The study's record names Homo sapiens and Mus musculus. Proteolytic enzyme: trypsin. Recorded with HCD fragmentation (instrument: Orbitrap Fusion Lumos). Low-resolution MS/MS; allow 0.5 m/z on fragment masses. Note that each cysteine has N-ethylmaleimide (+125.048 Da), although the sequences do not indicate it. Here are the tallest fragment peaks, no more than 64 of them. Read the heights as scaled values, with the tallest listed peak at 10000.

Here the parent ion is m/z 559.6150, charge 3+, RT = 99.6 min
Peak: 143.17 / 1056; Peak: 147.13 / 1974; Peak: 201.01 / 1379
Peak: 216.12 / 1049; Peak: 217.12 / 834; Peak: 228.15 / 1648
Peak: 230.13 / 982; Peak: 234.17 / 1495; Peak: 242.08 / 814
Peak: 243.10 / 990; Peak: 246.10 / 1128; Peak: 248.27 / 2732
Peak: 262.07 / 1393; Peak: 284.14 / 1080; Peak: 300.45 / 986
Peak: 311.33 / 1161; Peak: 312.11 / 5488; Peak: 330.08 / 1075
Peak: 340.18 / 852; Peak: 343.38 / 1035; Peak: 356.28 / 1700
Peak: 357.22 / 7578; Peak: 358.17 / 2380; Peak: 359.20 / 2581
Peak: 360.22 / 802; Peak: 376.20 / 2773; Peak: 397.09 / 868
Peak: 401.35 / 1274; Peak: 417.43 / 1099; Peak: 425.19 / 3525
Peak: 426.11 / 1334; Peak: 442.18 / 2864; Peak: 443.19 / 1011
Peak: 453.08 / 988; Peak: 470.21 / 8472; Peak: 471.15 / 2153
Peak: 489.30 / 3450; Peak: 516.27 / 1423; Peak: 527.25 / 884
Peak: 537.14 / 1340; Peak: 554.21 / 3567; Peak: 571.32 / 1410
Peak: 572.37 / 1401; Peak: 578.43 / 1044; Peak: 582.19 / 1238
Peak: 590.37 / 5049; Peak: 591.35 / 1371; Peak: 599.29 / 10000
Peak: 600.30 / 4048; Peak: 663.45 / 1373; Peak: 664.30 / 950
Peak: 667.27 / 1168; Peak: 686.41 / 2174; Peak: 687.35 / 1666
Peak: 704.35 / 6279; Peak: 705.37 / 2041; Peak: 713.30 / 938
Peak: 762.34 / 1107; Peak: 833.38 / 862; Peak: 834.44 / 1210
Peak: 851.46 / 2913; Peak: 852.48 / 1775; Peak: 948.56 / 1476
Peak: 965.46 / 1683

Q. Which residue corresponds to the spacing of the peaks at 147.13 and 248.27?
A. Taking the difference yields 101.14, in agreement with threonine (T), residue mass 101.05.

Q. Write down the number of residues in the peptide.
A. 13 residues long.

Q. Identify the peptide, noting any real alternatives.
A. {"CQLEINFNTLQTK": "99%"}

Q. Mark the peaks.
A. 147.13 [y1], 248.27 [y2], 376.20 [y3], 489.30 [y4], 590.37 [y5], 704.35 [y6], 851.46 [y7], 965.46 [y8], 357.22 [b2], 470.21 [b3], 599.29 [b4], 230.13 [y2-H2O], 359.20 [y3-NH3], 834.44 [y7-NH3], 582.19 [b4-NH3], 442.18 [a3], 360.22 [y3-NH3 iso1], 471.15 [b3 iso1], 591.35 [y5 iso1], 600.30 [b4 iso1], 705.37 [y6 iso1], 852.48 [y7 iso1]

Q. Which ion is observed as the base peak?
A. The signal at m/z 599.29 corresponds to b4, namely the first 4 residues (CQLE), charge 1+.